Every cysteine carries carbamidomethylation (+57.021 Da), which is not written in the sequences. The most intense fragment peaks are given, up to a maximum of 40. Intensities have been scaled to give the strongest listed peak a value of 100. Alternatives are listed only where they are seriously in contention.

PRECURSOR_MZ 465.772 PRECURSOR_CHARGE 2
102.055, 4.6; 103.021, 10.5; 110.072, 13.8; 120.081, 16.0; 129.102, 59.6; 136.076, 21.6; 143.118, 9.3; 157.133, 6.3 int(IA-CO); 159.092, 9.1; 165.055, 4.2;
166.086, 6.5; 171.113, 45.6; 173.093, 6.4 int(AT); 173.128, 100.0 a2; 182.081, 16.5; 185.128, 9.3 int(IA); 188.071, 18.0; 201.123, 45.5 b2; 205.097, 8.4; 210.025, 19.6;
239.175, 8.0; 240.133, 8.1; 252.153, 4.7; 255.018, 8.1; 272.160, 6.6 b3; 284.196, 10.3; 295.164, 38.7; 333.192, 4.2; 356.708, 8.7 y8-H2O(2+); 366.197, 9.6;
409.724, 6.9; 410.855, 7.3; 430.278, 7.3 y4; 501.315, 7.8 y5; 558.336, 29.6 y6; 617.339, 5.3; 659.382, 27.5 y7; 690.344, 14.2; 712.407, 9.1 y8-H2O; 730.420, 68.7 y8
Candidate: SIATGAAARL
Conf.: near certain
Mods: none | Chemical formula: C39H71N13O13 | Calculated mass: 929.5294 Da | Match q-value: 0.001 | Source protein: Choline transporter-like protein 1 (SLC44A1, Q8WWI5) | Taxon: Homo sapiens | Observed mass: 929.529 Da

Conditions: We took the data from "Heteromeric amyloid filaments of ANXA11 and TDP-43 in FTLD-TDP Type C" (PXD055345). Organism of origin: Homo sapiens. Sample details: material: prefrontal cortex, sarkosyl-insoluble filament extract; clinical group: FTLD-TDP type C; extract: sarkosyl-insoluble, chymotrypsin digest; fraction: 2. Protease: chymotrypsin. These are HCD spectra acquired on Q Exactive Plus.